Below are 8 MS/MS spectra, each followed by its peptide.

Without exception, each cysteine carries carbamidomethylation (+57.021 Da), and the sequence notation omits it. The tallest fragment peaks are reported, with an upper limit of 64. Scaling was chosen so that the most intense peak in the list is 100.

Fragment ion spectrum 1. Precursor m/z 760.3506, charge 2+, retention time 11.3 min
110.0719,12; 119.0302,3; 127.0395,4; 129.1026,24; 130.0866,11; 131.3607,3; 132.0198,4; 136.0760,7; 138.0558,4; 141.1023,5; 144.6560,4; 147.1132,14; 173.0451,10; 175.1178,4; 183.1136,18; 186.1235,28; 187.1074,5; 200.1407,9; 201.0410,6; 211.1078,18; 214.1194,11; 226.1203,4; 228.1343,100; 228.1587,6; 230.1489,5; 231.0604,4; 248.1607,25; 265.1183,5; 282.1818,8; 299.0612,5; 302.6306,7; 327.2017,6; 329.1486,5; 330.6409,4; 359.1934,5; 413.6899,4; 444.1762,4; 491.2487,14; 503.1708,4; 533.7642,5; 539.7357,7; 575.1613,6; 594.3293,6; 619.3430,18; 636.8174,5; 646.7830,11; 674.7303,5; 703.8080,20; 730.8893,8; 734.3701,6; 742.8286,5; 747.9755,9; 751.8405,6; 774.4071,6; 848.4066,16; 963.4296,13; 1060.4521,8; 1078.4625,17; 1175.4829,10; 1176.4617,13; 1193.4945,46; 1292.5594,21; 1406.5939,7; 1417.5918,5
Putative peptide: INVDDDNDKNETK
Probability: 99%
Also possible: nothing close
Monoisotopic mass: 1518.6798 Da; Precursor error: +4.5 ppm; Cleavages seen: 11 of 12
Interpreted peaks:
228.1343 → b(2)
1193.4945 → y(10)
186.1235 → internal-NV-CO
248.1607 → y(2)
129.1026 → y(1)-H2O
1292.5594 → y(11)
703.8080 → y(12)^2
619.3430 → y(5)
211.1078 → b(2)-NH3
1078.4625 → y(9)
848.4066 → y(7)
491.2487 → y(4)
147.1132 → y(1)
963.4296 → y(8)
1176.4617 → y(10)-NH3
214.1194 → internal-NV
646.7830 → y(11)^2
130.0866 → y(1)-NH3
1175.4829 → y(10)-H2O
200.1407 → a(2)
1060.4521 → y(9)-H2O
1406.5939 → y(12)
539.7357 → y(9)^2
734.3701 → y(6)
327.2017 → b(3)
751.8405 → prec-NH3^2
359.1934 → y(3)-H2O
230.1489 → y(2)-H2O
231.0604 → internal-DD

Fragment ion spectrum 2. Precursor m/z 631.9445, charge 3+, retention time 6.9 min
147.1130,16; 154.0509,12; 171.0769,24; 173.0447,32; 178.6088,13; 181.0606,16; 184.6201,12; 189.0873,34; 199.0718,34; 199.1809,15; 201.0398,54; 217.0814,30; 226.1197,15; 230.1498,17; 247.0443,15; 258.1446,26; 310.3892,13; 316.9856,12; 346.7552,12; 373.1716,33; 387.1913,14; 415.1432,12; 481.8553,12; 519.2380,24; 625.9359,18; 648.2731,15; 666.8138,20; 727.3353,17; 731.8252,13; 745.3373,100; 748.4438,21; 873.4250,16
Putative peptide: ESSEETKDDKPEENEK
Probability: 90%
Also possible: nothing close
Monoisotopic mass: 1892.8123 Da; Precursor error: -0.3 ppm; Cleavages seen: 7 of 15
Interpreted peaks:
745.3373 → y(6)
189.0873 → a(2)
199.0718 → b(2)-H2O
373.1716 → y(6)^2
217.0814 → b(2)
258.1446 → y(2)-H2O
519.2380 → y(4)
666.8138 → y(11)^2
625.9359 → prec-H2O^3
727.3353 → y(6)-H2O
230.1498 → internal-TK
873.4250 → y(7)
147.1130 → y(1)
648.2731 → y(5)
415.1432 → b(4)-H2O

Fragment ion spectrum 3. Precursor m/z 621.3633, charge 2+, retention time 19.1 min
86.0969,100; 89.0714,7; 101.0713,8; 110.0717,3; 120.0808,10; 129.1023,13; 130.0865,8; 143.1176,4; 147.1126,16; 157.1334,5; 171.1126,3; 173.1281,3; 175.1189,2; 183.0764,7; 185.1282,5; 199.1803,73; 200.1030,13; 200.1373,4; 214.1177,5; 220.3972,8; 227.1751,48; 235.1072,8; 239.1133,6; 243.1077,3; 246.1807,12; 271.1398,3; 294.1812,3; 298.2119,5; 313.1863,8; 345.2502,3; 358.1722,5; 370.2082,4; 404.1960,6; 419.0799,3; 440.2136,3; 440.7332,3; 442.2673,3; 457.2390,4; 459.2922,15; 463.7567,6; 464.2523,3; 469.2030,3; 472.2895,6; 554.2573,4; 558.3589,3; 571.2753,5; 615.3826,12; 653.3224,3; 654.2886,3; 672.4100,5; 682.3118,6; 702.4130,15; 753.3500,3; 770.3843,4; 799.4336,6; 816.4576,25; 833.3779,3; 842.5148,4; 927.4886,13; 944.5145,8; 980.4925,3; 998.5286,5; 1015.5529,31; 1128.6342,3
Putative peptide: ILAQNSGVNVVK
Probability: 99%
Also possible: nothing close
Monoisotopic mass: 1240.7139 Da; Precursor error: -1.5 ppm; Cleavages seen: 11 of 11
Interpreted peaks:
86.0969 → imm(L/I)
199.1803 → a(2)
227.1751 → b(2)
1015.5529 → y(10)
816.4576 → y(8)
147.1126 → y(1)
459.2922 → y(4)
702.4130 → y(7)
927.4886 → y(9)-NH3
200.1030 → internal-AQ
129.1023 → y(1)-H2O
246.1807 → y(2)
615.3826 → y(6)
101.0713 → imm(Q)
944.5145 → y(9)
313.1863 → internal-LAQ
130.0865 → y(1)-NH3
463.7567 → y(9)-H2O^2
799.4336 → y(8)-NH3
298.2119 → b(3)
358.1722 → internal-NSGV
998.5286 → y(10)-NH3
157.1334 → internal-LA-CO
214.1177 → internal-VN
185.1282 → internal-LA
370.2082 → internal-GVNV
558.3589 → y(5)
1128.6342 → y(11)
243.1077 → internal-QN
345.2502 → y(3)
464.2523 → y(9)-NH3^2
271.1398 → internal-GVN
442.2673 → y(4)-NH3

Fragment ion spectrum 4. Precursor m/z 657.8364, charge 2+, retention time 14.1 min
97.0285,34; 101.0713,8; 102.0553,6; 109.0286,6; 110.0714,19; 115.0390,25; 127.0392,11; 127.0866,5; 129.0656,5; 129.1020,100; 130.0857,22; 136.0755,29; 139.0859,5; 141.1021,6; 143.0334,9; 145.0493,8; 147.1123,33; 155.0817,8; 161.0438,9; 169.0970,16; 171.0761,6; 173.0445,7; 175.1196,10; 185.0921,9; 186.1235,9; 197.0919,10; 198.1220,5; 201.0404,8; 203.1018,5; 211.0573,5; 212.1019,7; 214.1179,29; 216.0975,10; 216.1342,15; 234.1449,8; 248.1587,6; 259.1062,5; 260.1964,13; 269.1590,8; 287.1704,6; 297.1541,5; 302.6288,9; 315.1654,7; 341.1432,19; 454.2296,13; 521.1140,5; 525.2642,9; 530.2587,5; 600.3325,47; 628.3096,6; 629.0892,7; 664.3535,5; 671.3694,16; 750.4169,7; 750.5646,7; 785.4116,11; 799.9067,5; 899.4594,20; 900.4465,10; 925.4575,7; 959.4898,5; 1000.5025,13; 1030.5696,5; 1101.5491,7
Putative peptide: VNTTNNAPNEIK
Probability: 99%
Also possible: nothing close
Monoisotopic mass: 1313.6575 Da; Precursor error: +0.5 ppm; Cleavages seen: 8 of 11
Interpreted peaks:
129.1020 → y(1)-H2O
600.3325 → y(5)
147.1123 → y(1)
214.1179 → b(2)
130.0857 → y(1)-NH3
899.4594 → y(8)
341.1432 → internal-PNE
671.3694 → y(6)
454.2296 → internal-PNEI
260.1964 → y(2)
1000.5025 → y(9)
785.4116 → y(7)
197.0919 → b(2)-NH3
186.1235 → a(2)
1101.5491 → y(10)
315.1654 → b(3)
287.1704 → a(3)
102.0553 → imm(E)
530.2587 → b(5)
297.1541 → b(3)-H2O

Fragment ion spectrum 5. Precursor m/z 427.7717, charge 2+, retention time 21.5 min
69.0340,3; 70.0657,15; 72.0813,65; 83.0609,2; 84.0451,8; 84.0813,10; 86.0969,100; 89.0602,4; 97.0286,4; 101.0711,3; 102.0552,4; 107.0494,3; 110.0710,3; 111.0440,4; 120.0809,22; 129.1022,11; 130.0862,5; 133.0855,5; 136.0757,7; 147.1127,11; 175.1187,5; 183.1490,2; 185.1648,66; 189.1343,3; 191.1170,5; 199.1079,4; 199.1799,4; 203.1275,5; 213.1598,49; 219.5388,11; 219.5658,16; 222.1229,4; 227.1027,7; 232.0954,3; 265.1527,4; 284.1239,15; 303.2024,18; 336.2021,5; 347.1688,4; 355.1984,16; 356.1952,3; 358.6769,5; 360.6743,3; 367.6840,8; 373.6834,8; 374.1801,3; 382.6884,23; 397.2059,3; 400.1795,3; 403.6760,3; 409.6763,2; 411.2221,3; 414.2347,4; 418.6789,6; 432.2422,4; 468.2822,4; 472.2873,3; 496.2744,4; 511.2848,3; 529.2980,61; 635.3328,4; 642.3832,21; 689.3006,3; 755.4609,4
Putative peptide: VLIPEGVK
Probability: 99%
Also possible: nothing close
Monoisotopic mass: 853.5273 Da; Precursor error: +1.8 ppm; Cleavages seen: 6 of 7
Interpreted peaks:
86.0969 → imm(L/I)
185.1648 → a(2)
72.0813 → imm(V)
529.2980 → y(5)
213.1598 → b(2)
642.3832 → y(6)
303.2024 → y(3)
284.1239 → internal-PEG
70.0657 → imm(P)
147.1127 → y(1)
129.1022 → y(1)-H2O
84.0813 → imm(K-NH3)
84.0451 → imm(E-H2O)
227.1027 → internal-PE
130.0862 → y(1)-NH3
265.1527 → y(5)^2
102.0552 → imm(E)
414.2347 → y(4)-H2O
755.4609 → y(7)
432.2422 → y(4)
199.1079 → internal-PE-CO
397.2059 → internal-IPEG
511.2848 → y(5)-H2O

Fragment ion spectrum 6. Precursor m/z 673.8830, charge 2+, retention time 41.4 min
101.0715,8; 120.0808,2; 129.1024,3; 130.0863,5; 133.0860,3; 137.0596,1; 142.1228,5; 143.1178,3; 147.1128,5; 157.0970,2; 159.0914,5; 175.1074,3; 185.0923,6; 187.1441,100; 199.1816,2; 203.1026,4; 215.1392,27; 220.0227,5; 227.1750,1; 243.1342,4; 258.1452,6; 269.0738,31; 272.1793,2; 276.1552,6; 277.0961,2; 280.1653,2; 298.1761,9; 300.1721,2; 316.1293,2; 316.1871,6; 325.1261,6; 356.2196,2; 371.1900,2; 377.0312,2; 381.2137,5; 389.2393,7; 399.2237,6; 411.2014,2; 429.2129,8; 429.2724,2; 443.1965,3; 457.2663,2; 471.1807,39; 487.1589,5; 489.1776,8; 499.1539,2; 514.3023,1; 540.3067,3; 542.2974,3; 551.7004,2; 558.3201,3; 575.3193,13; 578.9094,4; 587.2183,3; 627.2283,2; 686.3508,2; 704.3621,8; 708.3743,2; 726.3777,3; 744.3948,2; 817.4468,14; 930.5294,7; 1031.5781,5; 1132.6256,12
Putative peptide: TITTILEWLEK
Probability: 99%
Also possible: nothing close
Monoisotopic mass: 1345.7493 Da; Precursor error: +1.6 ppm; Cleavages seen: 9 of 10
Interpreted peaks:
187.1441 → a(2)
215.1392 → b(2)
817.4468 → y(6)
575.3193 → y(4)
1132.6256 → y(9)
298.1761 → b(3)-H2O
429.2129 → internal-LEW
704.3621 → y(5)
389.2393 → y(3)
930.5294 → y(7)
399.2237 → b(4)-H2O
276.1552 → y(2)
316.1871 → b(3)
185.0923 → internal-TT-H2O
258.1452 → y(2)-H2O
159.0914 → imm(W)
130.0863 → y(1)-NH3
147.1128 → y(1)
1031.5781 → y(8)
243.1342 → internal-LE
203.1026 → internal-TT
175.1074 → internal-TT-CO
542.2974 → internal-ILEW
129.1024 → y(1)-H2O
316.1293 → internal-EW
300.1721 → internal-WL
429.2724 → internal-ITTI
356.2196 → internal-ILE
686.3508 → y(5)-H2O
457.2663 → internal-TILE
411.2014 → internal-LEW-H2O
199.1816 → internal-IL-CO
227.1750 → internal-IL

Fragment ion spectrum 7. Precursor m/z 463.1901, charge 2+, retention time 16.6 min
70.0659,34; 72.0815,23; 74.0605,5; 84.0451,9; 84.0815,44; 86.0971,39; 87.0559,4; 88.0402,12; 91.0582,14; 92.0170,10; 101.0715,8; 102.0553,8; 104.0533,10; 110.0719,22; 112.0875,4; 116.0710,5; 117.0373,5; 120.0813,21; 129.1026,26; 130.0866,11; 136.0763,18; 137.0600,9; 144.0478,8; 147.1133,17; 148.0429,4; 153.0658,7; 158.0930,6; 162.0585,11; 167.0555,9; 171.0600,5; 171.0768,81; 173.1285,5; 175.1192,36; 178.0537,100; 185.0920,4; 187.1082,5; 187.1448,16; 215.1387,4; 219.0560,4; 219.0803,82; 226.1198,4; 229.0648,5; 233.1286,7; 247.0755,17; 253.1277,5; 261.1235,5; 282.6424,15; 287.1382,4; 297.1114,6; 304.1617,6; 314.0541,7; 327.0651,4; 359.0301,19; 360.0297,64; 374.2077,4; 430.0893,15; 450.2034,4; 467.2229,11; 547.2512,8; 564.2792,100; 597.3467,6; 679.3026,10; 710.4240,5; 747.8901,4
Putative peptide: DMDPYER
Probability: 98%
Also possible: nothing close
Monoisotopic mass: 924.3647 Da; Precursor error: +1.0 ppm; Cleavages seen: 5 of 6
Interpreted peaks:
564.2792 → y(4)
219.0803 → a(2)
175.1192 → y(1)
70.0659 → imm(P)
136.0763 → imm(Y)
247.0755 → b(2)
282.6424 → y(4)^2
88.0402 → a(1)
467.2229 → y(3)
104.0533 → imm(M)
679.3026 → y(5)
84.0451 → imm(E-H2O)
547.2512 → y(4)-NH3
102.0553 → imm(E)
304.1617 → y(2)
158.0930 → y(1)-NH3
229.0648 → b(2)-H2O
112.0875 → imm(R-NH3)
287.1382 → y(2)-NH3
450.2034 → y(3)-NH3

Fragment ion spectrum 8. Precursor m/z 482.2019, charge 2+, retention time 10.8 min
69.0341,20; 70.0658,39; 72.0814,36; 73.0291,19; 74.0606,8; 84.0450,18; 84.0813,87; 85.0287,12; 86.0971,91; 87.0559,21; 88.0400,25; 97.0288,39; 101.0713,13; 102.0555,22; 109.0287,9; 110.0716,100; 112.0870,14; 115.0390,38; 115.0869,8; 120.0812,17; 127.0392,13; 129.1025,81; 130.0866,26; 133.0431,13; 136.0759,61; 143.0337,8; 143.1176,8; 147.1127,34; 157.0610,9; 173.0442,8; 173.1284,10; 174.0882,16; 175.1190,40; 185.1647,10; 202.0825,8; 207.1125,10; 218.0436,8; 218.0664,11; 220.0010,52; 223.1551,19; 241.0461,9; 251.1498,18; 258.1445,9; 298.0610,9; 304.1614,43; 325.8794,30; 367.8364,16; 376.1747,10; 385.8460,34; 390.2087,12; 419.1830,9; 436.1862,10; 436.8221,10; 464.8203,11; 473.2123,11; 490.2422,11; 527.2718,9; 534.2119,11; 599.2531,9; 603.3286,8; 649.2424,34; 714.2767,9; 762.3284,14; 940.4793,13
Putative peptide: NSLDDDER
Probability: 99%
Also possible: nothing close
Monoisotopic mass: 962.3941 Da; Precursor error: -5.1 ppm; Cleavages seen: 5 of 7
Interpreted peaks:
86.0971 → imm(L/I)
304.1614 → y(2)
175.1190 → y(1)
649.2424 → y(5)
88.0400 → imm(D)
102.0555 → imm(E)
87.0559 → a(1)
84.0450 → imm(E-H2O)
174.0882 → a(2)
762.3284 → y(6)
112.0870 → imm(R-NH3)
534.2119 → y(4)
202.0825 → b(2)

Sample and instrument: Sample: Plasmodium falciparum 3D7. Conditions of this sample: material: parasite lysate (asexual erythrocytic stages); genotype: GFP-expressing control; treatment: GFP-Trap immunoprecipitation; time: asynchronous culture; medium: RPMI 1640-albumax with human erythrocytes; extract: GFP-Trap eluate, in-gel tryptic digest. Protease for the digest: trypsin. Acquisition details: instrument Q Exactive HF, fragmentation HCD.